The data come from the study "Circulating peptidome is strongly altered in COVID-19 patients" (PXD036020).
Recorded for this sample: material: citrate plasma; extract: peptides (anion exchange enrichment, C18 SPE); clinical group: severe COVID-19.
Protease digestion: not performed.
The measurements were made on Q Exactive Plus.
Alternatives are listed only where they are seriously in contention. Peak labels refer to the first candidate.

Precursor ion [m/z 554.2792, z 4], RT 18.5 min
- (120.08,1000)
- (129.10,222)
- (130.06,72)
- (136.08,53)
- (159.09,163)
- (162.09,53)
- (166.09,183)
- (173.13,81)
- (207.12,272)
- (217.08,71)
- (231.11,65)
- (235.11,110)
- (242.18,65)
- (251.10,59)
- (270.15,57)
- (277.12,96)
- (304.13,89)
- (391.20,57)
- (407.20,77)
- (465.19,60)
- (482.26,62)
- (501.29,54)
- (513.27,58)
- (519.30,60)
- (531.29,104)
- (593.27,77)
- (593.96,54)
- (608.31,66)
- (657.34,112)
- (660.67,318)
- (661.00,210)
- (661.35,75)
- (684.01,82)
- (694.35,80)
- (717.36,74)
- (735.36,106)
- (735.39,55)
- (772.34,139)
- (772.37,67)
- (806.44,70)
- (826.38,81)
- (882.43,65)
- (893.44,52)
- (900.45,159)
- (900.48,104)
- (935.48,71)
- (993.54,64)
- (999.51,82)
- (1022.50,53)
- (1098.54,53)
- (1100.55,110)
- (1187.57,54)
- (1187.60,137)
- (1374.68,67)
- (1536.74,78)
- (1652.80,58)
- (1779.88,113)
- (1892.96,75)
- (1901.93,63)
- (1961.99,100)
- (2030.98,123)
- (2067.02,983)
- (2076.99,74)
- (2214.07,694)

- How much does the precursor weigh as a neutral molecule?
  Subtract 1.00728 from the m/z and multiply the result by 4: 2213.088 Da.

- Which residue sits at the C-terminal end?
  It is phenylalanine (F).

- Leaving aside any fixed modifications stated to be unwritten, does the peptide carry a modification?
  None.

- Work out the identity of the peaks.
  166.09 y1 +F
657.34 y5
772.34 y6 +D
900.45 y7 +K
999.51 y8 +V
1100.55 y9 +T
1187.60 y10 +S
1536.74 y12 +YW
826.38 y13++ +D
1779.88 y14 +K
593.96 y14+++
1892.96 y15 +L
660.67 y16+++ +S
2067.02 y17 +S
235.11 b2 +FS
608.31 b10++
277.12 y2-H2O
882.43 y7-H2O
1961.99 y16-H2O
304.13 b3-H2O
1901.93 b16-H2O
2030.98 b17-H2O
207.12 a2
2214.07 p
217.08 internal-SE
391.20 internal-DKF
519.30 internal-KDKF
593.27 internal-KDYW
120.08 immonium F
136.08 immonium Y
159.09 immonium W
661.00 y16+++ iso1

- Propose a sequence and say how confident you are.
  FSSLKDYWSTVKDKFSEF
Assignment confidence: 99%

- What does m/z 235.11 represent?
  Identity of m/z 235.11: b2 - the first 2 residues (FS), charge 1+.

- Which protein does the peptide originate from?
  Apolipoprotein C-III (APOC3, P02656), residues 67 to 84.

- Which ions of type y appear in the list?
  y1, y5, y6, y7, y8, y9, y10, y12, y13, y14, y15, y16 and y17.

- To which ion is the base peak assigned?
  The ion at m/z 120.08 is immonium F, corresponding to the immonium ion of phenylalanine.